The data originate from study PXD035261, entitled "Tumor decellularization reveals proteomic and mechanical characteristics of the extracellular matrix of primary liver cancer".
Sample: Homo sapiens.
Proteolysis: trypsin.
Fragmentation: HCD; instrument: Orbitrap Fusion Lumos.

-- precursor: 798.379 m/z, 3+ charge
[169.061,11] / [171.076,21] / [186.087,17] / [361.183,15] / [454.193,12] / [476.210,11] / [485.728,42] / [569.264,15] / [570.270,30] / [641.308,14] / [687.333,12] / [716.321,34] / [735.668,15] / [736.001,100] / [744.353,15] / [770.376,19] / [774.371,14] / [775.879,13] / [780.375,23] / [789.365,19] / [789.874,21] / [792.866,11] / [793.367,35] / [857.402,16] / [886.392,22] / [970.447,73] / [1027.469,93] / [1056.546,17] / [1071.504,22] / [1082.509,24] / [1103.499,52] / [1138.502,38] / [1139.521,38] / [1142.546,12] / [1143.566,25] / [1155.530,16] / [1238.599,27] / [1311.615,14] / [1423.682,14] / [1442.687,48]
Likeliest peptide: GDTGAKGEP(ox)GPVGVQGP(ox)P(ox)GPAGEEGK
Confidence in the match: 40%
Matched peaks:
ion	m/z
int. P(ox)G	171.08
int. QG	186.09
y10++	485.73
b7-H2O	569.26
b13++	570.27
y7	687.33
b8	716.32
y8	744.35
y17-NH3++	774.37
y9	857.40
b10	886.39
y10	970.45
y11	1027.47
b12	1082.51
y12-NH3	1138.50
y12	1155.53
b14	1238.60
y14	1311.62
b16	1423.68